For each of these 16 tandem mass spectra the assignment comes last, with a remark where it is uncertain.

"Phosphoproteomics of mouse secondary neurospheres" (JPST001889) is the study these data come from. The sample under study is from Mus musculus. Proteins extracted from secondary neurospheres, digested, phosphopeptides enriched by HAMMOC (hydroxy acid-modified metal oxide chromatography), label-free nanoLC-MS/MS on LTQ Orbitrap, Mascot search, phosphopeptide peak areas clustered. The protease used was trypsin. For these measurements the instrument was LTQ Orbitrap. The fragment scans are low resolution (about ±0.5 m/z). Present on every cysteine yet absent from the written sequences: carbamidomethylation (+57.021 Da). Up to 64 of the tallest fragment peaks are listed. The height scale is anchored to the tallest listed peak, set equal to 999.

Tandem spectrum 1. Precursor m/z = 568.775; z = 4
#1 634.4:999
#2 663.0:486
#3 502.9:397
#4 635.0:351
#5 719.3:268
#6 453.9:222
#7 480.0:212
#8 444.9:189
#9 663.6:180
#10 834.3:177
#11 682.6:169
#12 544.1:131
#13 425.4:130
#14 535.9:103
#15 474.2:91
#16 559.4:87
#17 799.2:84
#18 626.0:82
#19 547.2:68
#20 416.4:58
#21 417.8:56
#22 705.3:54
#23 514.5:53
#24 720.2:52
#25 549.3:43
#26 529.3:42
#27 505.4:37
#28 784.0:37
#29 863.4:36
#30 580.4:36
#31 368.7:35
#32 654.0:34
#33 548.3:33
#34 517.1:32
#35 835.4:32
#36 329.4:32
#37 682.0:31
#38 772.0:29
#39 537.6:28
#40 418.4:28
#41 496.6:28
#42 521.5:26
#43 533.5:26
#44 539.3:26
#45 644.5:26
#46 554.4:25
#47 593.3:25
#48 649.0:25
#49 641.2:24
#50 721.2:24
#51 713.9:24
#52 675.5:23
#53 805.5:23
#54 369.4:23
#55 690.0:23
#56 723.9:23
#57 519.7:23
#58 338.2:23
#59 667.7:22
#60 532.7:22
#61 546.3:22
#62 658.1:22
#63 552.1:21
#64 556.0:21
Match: LHSS[Phospho]SLELGPRPLEQENER selected as M+1 (toss-up) / LHS[Phospho]SSLELGPRPLEQENER selected as M+1 (long shot) / LHSSS[Phospho]LELGPRPLEQENER selected as M+1 (long shot)
Too few site-determining ions to place the modification firmly.
Assigned peaks for the first candidate: b8-H3PO4++ = 425.4 | b9-H3PO4++ = 453.9 | b8++ or y12-H2O+++ = 474.2 | y12+++ = 480.0 | b9++ = 502.9 | precursor-H3PO4++++ = 544.1 | y4 = 547.2 | y4 isotope = 548.3 | b11-H3PO4++ = 580.4 | y10++ = 634.4 | y11++ = 663.0 | b6 = 705.3 | y12++ = 719.3 | b14++ = 799.2 | b7 = 834.3 | b7 isotope = 835.4

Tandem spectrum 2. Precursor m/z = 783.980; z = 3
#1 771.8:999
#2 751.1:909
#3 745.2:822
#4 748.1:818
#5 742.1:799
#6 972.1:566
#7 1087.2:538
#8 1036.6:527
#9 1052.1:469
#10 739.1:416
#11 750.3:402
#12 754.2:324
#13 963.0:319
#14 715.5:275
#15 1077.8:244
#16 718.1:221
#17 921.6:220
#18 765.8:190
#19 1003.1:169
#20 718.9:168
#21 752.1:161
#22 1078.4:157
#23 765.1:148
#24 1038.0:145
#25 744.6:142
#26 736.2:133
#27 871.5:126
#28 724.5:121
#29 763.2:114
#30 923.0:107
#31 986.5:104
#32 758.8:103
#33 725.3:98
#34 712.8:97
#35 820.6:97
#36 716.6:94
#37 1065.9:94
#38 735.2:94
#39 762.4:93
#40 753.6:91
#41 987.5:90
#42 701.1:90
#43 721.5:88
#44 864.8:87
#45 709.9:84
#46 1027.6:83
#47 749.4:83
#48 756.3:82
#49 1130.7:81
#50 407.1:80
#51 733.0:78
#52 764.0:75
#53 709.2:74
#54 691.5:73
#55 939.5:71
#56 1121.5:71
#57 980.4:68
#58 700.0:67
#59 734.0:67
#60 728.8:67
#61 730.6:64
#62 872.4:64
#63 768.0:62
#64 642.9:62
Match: FSHS[Phospho]YLSDS[Phospho]DTEAKLTETSA selected as M+1 (long shot) / FS[Phospho]HSYLSDS[Phospho]DTEAKLTETSA selected as M+1 (long shot) / FSHSYLS[Phospho]DS[Phospho]DTEAKLTETSA selected as M+1 (long shot) / FSHS[Phospho]YLS[Phospho]DSDTEAKLTETSA selected as M+1 (long shot)
Too few site-determining ions to place the modification firmly.
Assigned peaks for the first candidate: y4 = 407.1 | b11++ = 701.1 | y13++ = 724.5 | y7 = 749.4 | precursor-H3PO4+++ = 751.1 | b19+++ = 754.2 | b12-H2O++ = 756.3 | b12++ = 765.1 | y14++ = 768.0 | y8 = 820.6 | b14++ = 864.8 | b15++ = 921.6 | b16-H3PO4++ = 923.0 | b16-H2O++ = 963.0 | b16++ = 972.1 | y17-H2O++ = 980.4 | b17++ = 1036.6 | b18-H3PO4++ = 1038.0 | b18++ = 1087.2 | b19-H2O++ = 1121.5 | b19++ = 1130.7

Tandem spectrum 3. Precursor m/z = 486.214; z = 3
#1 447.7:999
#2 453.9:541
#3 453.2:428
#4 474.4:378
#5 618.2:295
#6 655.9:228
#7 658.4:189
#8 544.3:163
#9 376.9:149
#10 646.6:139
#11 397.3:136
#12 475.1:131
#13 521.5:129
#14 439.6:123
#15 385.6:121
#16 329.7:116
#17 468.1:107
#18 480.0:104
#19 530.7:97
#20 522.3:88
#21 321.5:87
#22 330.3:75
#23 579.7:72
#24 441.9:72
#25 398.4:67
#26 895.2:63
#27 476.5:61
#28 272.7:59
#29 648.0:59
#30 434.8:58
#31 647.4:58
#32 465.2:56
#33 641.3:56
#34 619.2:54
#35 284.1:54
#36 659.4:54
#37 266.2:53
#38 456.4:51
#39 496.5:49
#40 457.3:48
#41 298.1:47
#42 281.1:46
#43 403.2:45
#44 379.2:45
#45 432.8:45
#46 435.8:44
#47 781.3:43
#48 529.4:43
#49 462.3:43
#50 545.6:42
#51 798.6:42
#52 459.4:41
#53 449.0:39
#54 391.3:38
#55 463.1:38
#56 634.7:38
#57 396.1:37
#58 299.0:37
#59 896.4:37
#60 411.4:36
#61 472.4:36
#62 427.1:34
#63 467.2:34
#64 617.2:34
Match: CHS[Phospho]LGYNFIHK selected as M+1 (very likely)
Assigned peaks: y2 = 284.1 | b2 = 298.1 | y5++ = 329.7 | y3 = 397.3 | y6++ = 411.4 | y7++ = 439.6 | b7-H2O++ = 447.7 | precursor-H3PO4+++ = 453.2 | b3 = 465.2 | precursor-H2O+++ = 480.0 | y8++ = 496.5 | y4 = 544.3 | b10-H2O++ or b10-NH3++ = 646.6 | y5 = 658.4 | y5 isotope = 659.4

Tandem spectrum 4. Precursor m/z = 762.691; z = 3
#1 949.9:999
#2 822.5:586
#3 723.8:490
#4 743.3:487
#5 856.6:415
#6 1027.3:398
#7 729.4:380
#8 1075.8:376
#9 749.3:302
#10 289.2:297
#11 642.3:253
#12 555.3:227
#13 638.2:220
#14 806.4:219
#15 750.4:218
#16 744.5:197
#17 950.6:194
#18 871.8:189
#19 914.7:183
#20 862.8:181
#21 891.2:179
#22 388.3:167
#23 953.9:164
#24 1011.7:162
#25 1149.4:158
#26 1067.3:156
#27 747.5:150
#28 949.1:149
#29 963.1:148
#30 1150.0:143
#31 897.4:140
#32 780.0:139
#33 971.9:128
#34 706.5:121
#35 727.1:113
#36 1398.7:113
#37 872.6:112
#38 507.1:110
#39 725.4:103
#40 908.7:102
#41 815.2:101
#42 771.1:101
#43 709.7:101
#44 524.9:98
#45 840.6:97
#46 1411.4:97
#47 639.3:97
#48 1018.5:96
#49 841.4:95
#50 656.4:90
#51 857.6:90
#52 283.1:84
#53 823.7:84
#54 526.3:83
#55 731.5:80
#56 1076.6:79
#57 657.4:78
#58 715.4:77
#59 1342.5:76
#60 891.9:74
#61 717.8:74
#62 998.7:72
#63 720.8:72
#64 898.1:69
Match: ENVSLLAEDLEESLTSS[Phospho]VGGR selected as M+1 (likely) / ENVSLLAEDLEESLTS[Phospho]SVGGR selected as M+1 (long shot)
Too few site-determining ions to place the modification firmly.
Assigned peaks for the first candidate: y3 = 289.2 | y4 = 388.3 | b5-NH3 = 526.3 | y5 = 555.3 | y6 = 642.3 | b6 = 656.4 | b13-H2O++ or y13-H2O++ = 706.5 | y7-H2O = 725.4 | precursor-H3PO4+++ = 729.4 | y7 = 743.3 | y14-H2O++ = 771.1 | y14++ = 780.0 | y15++ = 815.2 | b15++ = 822.5 | y8 or b8 = 856.6 | y16++ = 871.8 | b17++ = 949.9 | y18++ = 971.9 | b19-H2O++ = 1018.5 | b19++ = 1027.3 | b12 = 1342.5

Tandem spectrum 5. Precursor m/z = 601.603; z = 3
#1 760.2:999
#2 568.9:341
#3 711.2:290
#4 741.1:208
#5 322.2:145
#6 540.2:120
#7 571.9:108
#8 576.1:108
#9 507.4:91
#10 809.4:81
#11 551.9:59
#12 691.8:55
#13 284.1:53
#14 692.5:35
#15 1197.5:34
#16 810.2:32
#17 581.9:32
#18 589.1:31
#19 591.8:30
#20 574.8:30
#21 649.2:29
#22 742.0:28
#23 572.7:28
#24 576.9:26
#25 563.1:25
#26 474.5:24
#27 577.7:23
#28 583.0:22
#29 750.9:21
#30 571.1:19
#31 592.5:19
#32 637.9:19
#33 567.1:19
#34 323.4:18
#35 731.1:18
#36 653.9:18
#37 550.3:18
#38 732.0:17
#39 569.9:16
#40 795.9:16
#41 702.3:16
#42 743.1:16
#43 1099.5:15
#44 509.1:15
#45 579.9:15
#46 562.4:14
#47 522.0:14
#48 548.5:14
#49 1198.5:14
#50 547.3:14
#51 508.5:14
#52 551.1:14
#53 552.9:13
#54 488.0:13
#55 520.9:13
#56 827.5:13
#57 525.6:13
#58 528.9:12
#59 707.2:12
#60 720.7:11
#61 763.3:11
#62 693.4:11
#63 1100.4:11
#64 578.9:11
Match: SPVPEQFQS[Phospho]REDFR selected as M+1 (near certain)
Assigned peaks: b3 = 284.1 | y2 = 322.2 | y12+++ = 540.2 | precursor-H3PO4+++ = 568.9 | b12-H3PO4++ = 691.8 | y10++ or y11-H3PO4++ = 711.2 | b12++ = 741.1 | y11-H2O++ = 750.9 | y11++ = 760.2 | y12++ = 809.4

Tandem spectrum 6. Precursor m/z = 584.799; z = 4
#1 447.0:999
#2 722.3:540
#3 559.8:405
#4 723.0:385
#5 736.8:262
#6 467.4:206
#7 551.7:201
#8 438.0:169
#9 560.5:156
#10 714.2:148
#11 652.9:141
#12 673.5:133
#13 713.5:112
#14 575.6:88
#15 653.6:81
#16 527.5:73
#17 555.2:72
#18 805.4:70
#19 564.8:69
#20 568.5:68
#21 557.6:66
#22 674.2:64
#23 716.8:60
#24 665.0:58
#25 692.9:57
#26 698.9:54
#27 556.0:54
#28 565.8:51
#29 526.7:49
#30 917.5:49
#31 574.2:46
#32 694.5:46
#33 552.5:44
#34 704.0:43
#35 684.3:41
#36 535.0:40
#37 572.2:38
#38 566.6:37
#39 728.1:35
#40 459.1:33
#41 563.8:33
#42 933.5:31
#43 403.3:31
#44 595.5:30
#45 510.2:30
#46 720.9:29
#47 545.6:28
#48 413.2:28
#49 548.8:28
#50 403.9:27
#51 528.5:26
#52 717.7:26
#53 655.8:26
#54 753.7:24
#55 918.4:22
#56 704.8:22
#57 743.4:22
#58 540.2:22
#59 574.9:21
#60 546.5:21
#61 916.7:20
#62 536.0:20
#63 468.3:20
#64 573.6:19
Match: KLERPPET[Phospho]PTVDPTVKYER selected as M+1 (near certain)
Assigned peaks: y7++ = 447.0 | b8-H3PO4++ or y3 = 467.4 | b4 = 527.5 | b4 isotope = 528.5 | precursor-H3PO4++++ = 559.8 | y11++ = 652.9 | b12-H3PO4++ = 673.5 | b12-H2O++ = 713.5 | b12++ = 722.3 | y18+++ = 736.8 | b8-H3PO4 = 933.5

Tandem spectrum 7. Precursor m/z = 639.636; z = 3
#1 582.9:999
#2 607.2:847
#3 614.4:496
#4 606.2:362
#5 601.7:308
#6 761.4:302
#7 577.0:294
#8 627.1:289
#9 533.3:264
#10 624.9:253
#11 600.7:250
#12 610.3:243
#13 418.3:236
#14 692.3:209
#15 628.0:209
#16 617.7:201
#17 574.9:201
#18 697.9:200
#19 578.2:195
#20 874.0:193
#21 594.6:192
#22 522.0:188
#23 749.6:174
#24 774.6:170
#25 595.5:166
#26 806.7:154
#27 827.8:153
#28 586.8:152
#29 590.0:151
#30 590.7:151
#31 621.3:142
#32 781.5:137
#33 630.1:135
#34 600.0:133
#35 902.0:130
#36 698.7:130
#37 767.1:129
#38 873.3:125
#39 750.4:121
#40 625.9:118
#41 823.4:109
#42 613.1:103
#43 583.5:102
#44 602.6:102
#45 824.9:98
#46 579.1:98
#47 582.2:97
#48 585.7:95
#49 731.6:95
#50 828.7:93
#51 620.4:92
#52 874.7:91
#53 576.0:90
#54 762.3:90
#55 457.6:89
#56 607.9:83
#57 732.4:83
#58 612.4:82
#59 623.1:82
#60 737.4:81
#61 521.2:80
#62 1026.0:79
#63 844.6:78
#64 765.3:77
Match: LGPSS[Phospho]PAHSGALDLDGVSR selected as M+1 (likely) / LGPSSPAHS[Phospho]GALDLDGVSR selected as M+1 (long shot)
Too few site-determining ions to place the modification firmly.
Assigned peaks for the first candidate: y4 = 418.3 | b11++ or b5 = 522.0 | y5 = 533.3 | y17+++ = 582.9 | y18+++ = 601.7 | b14++ = 692.3 | y14++ = 697.9 | y7 = 761.4 | y7 isotope = 762.3 | y15++ = 781.5 | b17++ = 827.8 | y18++ = 902.0

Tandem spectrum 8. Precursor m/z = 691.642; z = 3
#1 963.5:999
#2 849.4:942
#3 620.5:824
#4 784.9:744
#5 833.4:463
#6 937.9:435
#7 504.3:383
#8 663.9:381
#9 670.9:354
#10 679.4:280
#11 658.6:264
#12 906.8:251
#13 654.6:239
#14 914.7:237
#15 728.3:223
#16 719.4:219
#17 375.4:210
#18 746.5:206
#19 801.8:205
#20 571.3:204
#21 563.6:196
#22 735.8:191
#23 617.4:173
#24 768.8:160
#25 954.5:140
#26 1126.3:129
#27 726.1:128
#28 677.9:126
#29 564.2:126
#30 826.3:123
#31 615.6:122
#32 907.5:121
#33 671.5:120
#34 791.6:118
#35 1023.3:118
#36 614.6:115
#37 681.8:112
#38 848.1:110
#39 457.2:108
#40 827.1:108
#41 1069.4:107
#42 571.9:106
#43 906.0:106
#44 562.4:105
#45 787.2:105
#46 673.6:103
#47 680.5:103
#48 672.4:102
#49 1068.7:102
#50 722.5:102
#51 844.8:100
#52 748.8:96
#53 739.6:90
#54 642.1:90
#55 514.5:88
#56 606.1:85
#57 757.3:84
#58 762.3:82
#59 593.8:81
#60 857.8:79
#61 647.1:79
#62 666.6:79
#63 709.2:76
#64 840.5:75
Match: RNDS[Phospho]SELEDLSELEDLK selected as M+1 (toss-up) / RNDSS[Phospho]ELEDLSELEDLK selected as M+1 (toss-up)
Too few site-determining ions to place the modification firmly.
Assigned peaks for the first candidate: y3 = 375.4 | y4 = 504.3 | b10-H3PO4++ = 571.3 | y5 = 617.4 | b10++ = 620.5 | b11++ = 663.9 | b12-H3PO4++ = 679.4 | y6 = 746.5 | b13++ = 784.9 | y7 = 833.4 | b14-H2O++ = 840.5 | b14++ = 849.4 | b15-H3PO4++ = 857.8 | b16-H3PO4++ = 914.7 | b16++ = 963.5 | b9 = 1126.3

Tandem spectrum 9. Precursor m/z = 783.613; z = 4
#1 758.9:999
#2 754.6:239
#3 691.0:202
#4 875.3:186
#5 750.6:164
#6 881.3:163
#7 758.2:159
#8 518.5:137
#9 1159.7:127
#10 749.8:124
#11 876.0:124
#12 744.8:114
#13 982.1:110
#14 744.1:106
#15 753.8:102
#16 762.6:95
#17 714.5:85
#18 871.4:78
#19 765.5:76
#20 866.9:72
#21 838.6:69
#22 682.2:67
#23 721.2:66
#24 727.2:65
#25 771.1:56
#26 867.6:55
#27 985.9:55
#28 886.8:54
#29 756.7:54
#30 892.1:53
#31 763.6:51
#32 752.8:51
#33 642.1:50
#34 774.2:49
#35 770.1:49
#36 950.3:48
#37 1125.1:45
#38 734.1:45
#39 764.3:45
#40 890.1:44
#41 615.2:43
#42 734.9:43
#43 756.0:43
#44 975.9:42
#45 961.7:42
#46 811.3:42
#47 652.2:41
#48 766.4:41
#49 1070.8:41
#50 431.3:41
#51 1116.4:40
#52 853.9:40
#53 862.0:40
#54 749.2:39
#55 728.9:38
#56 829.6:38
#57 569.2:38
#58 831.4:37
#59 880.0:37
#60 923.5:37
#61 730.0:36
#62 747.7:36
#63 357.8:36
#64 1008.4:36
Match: QSEQPVKPVGPVMDDAAPEDSAS[Phospho]PVSQQR selected as M+2 (likely)
Assigned peaks: y3 = 431.3 | y4 = 518.5 | y12++ = 691.0 | y6 = 714.5 | precursor-H3PO4++++ = 758.9 | y7 = 881.3 | b23-H3PO4++ = 1159.7

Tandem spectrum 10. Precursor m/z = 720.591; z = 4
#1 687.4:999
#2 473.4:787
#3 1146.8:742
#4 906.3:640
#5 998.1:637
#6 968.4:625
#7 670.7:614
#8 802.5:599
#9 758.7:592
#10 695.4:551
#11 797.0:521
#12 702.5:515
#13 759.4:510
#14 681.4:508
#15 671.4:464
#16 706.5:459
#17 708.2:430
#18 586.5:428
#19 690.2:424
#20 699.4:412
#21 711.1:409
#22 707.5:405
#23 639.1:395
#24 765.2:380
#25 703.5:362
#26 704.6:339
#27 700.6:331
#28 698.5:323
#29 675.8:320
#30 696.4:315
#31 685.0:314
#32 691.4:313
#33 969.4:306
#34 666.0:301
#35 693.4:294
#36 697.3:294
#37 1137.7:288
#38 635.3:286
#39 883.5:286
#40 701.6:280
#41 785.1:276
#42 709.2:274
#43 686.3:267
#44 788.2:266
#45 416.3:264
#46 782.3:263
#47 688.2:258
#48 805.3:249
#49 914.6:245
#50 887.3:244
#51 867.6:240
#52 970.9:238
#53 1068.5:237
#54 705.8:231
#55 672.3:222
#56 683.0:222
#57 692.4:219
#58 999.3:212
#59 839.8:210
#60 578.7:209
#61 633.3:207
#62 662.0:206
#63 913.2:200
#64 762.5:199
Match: SAEPLANT[Phospho]VLASETEEEGNAQALGPTAK selected as M+1 (long shot) / SAEPLANTVLAS[Phospho]ETEEEGNAQALGPTAK selected as M+1 (long shot) / S[Phospho]AEPLANTVLASETEEEGNAQALGPTAK selected as M+1 (long shot) / SAEPLANTVLASET[Phospho]EEEGNAQALGPTAK selected as M+1 (long shot)
Too few site-determining ions to place the modification firmly.
Assigned peaks for the first candidate: y4 = 416.3 | y5 = 473.4 | y6 = 586.5 | y14++ = 708.2 | y15++ = 758.7

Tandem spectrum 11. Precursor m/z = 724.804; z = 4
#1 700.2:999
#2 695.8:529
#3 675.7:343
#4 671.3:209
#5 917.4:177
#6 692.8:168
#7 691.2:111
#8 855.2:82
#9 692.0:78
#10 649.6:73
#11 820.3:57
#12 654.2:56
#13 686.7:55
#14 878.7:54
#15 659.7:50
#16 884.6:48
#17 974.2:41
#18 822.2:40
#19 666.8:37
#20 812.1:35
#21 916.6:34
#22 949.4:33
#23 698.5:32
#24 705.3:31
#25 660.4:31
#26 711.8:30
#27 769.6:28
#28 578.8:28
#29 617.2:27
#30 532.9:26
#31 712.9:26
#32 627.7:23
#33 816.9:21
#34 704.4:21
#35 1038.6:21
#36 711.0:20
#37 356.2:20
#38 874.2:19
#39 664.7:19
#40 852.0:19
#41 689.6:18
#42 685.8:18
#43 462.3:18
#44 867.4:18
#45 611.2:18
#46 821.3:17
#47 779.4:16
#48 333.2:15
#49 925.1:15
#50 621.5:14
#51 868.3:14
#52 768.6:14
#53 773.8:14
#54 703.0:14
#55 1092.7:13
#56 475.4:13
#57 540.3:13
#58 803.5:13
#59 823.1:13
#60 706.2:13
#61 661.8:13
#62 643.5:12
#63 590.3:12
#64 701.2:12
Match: RKNLAKPGVTSTS[Phospho]DS[Phospho]EDEDDQEGEK selected as M+1 (long shot) / RKNLAKPGVTS[Phospho]TSDS[Phospho]EDEDDQEGEK selected as M+1 (long shot) / RKNLAKPGVTS[Phospho]TS[Phospho]DSEDEDDQEGEK selected as M+1 (long shot) / RKNLAKPGVTST[Phospho]SDS[Phospho]EDEDDQEGEK selected as M+1 (long shot)
Too few site-determining ions to place the modification firmly.
Assigned peaks for the first candidate: b6++ = 356.2 | b18+++ = 692.8 | precursor-H3PO4++++ = 700.2 | y6 = 705.3 | y6 isotope = 706.2 | b13++ = 711.0 | y7 = 820.3 | y7 isotope = 821.3 | b22+++ = 855.2 | b16++ = 916.6 | y16-H3PO4++ or b24+++ = 917.4 | y8 = 949.4 | b17++ = 974.2 | b18++ = 1038.6

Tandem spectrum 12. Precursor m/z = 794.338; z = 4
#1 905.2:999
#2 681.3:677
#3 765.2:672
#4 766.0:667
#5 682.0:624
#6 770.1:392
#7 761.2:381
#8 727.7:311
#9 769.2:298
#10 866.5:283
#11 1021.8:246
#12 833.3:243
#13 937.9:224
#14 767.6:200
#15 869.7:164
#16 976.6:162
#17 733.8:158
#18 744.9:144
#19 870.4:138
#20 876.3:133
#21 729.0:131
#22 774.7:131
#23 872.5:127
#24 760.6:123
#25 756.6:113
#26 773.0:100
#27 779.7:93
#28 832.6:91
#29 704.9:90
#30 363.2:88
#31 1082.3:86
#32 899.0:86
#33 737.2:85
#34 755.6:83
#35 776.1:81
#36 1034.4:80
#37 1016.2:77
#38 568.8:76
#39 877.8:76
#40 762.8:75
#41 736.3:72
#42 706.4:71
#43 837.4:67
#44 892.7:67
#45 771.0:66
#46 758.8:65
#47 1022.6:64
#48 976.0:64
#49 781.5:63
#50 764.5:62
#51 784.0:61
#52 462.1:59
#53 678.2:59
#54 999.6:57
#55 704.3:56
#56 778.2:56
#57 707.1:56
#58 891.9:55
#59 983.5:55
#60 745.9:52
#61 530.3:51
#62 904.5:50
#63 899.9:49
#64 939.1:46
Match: CSDVSELSSS[Phospho]PPGPYHQEPYMSKPEER selected as M+1 (long shot) / CSDVSELS[Phospho]SSPPGPYHQEPYMSKPEER selected as M+1 (long shot) / CSDVS[Phospho]ELSSSPPGPYHQEPYMSKPEER selected as M+1 (long shot) / CSDVSELSS[Phospho]SPPGPYHQEPYMSKPEER selected as M+1 (long shot)
Too few site-determining ions to place the modification firmly.
Assigned peaks for the first candidate: b3 = 363.2 | b4 = 462.1 | y4 = 530.3 | y9++ = 568.8 | b6 = 678.2 | y17+++ = 681.3 | y18+++ = 737.2 | precursor-H3PO4++++ = 770.1 | y7 = 876.3 | y24+++ = 937.9 | y17++ = 1021.8 | b10-H3PO4 = 1034.4

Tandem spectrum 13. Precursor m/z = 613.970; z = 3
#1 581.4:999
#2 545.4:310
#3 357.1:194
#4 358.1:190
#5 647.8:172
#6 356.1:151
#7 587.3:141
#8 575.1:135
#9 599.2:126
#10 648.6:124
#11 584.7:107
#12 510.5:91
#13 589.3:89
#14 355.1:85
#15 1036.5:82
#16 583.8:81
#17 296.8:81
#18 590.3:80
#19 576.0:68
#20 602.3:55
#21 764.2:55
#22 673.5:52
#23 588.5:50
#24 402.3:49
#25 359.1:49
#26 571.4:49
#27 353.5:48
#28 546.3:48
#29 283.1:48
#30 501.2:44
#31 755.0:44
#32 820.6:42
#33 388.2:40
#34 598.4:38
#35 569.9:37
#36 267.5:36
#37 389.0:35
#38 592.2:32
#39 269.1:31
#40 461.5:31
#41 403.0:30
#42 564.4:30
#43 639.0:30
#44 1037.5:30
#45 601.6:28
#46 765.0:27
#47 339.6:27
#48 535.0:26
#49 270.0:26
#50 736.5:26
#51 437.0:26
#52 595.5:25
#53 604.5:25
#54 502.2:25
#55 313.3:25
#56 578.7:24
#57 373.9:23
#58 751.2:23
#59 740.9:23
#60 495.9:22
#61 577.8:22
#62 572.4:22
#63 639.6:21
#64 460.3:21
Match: RRPS[Phospho]LLSEFQPGSER selected as M+1 (near certain)
Assigned peaks: b5-H3PO4++ = 296.8 | b2 = 313.3 | b6-H3PO4++ = 353.5 | b9-H3PO4+++ = 357.1 | b8-H3PO4++ = 461.5 | b8++ = 510.5 | b9-H3PO4++ = 535.0 | y5 = 545.4 | y5 isotope = 546.3 | b9-H2O++ or y10++ = 575.1 | precursor-H3PO4+++ = 581.4 | b9++ = 583.8 | b10-H3PO4++ = 599.2 | b10++ or b11-H3PO4++ = 647.8 | y7 = 820.6 | y9 = 1036.5 | y9 isotope = 1037.5

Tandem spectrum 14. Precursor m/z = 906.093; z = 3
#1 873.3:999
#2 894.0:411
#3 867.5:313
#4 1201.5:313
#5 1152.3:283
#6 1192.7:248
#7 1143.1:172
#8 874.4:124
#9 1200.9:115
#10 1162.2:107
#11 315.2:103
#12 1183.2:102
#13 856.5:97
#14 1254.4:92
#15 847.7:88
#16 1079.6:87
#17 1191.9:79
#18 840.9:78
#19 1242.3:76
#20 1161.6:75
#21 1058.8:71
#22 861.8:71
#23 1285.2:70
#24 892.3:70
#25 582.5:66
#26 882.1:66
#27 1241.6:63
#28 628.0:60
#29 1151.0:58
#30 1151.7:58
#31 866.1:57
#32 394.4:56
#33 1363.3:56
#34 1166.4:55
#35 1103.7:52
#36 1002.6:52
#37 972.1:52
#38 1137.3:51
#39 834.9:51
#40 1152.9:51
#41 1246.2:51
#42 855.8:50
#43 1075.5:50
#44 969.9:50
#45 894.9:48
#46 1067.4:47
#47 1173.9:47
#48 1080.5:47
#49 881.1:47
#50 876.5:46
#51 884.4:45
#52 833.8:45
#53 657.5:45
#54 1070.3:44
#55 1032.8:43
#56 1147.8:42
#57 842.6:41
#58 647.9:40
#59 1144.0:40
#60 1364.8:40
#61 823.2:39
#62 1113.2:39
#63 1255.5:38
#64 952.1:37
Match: KPPAPPS[Phospho]PVQSQS[Phospho]PSTNWSPAVPAK selected as M+1 (likely) / KPPAPPS[Phospho]PVQS[Phospho]QSPSTNWSPAVPAK selected as M+1 (long shot)
Too few site-determining ions to place the modification firmly.
Assigned peaks for the first candidate: y3 = 315.2 | b4 = 394.4 | y6 = 582.5 | y12++ = 628.0 | b12++ = 647.9 | precursor-H3PO4+++ = 873.3 | b17-H3PO4++ = 882.1 | b10 = 1079.6 | b10 isotope = 1080.5 | b21++ = 1151.7 | b22-H3PO4++ = 1152.3 | y21++ = 1161.6 | b11 = 1166.4 | b22++ = 1201.5 | y12 = 1254.4 | y12 isotope = 1255.5

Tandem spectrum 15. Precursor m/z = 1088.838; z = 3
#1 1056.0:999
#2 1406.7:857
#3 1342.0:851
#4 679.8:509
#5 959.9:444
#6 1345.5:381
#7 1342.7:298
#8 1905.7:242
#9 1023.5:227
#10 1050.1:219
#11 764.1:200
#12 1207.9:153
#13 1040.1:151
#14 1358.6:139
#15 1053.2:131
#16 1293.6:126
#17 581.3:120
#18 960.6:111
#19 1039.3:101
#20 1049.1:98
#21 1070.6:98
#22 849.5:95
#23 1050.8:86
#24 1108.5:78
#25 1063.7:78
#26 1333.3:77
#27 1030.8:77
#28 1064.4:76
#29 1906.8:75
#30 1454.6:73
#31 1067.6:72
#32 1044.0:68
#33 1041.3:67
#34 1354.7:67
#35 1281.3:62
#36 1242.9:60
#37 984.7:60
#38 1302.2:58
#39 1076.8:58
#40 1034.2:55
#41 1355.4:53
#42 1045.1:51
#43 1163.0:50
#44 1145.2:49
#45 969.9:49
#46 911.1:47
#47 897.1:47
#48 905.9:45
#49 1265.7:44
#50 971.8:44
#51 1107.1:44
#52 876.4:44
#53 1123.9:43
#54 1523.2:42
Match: QLPLEPGNPTGQIS[Phospho]PQPAPPQEECPSSEAK selected as M+1 (very likely)
Assigned peaks: b5 = 581.3 | y12++ = 679.8 | y14++ = 764.1 | b8 = 849.5 | y16++ = 876.4 | y17-H3PO4++ = 911.1 | y17++ = 959.9 | b20++ = 1050.8 | precursor-H3PO4+++ = 1056.0 | y22++ = 1207.9 | y24++ = 1293.6 | y25++ = 1342.0 | y12 = 1358.6 | y26++ = 1406.7

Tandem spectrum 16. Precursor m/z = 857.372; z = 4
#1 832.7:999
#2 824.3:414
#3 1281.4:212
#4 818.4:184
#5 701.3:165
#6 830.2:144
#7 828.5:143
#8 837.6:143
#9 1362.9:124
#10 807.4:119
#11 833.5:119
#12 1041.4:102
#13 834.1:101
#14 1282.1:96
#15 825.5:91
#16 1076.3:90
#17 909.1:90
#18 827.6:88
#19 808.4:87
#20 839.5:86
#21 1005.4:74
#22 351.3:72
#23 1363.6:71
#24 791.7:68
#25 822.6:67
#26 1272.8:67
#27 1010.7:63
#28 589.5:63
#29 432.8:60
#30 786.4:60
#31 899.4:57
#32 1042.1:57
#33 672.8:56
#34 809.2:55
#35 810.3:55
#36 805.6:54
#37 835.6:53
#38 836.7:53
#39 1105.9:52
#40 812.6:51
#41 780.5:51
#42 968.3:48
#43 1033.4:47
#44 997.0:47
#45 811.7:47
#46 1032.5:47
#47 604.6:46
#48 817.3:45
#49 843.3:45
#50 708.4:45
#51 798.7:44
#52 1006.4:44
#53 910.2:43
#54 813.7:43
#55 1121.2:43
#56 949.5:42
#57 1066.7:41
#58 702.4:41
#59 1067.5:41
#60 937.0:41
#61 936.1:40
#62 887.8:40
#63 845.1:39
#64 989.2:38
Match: NLNNS[Phospho]NLFSPVNHDSEDLASPSEYPENGER selected as M+1 (long shot) / NLNNSNLFS[Phospho]PVNHDSEDLASPSEYPENGER selected as M+1 (long shot) / NLNNSNLFSPVNHDSEDLAS[Phospho]PSEYPENGER selected as M+1 (long shot)
Too few site-determining ions to place the modification firmly.
Assigned peaks for the first candidate: y6 = 701.3 | y6 isotope = 702.4 | b15-H3PO4++ = 818.4 | b14++ = 824.3 | precursor-H3PO4++++ = 832.7 | b8-H3PO4 = 899.4 | b18-H3PO4++ = 997.0 | b19-H3PO4++ = 1032.5 | b20-H3PO4++ = 1076.3 | b23++ = 1281.4 | b25-H3PO4++ or b24++ = 1362.9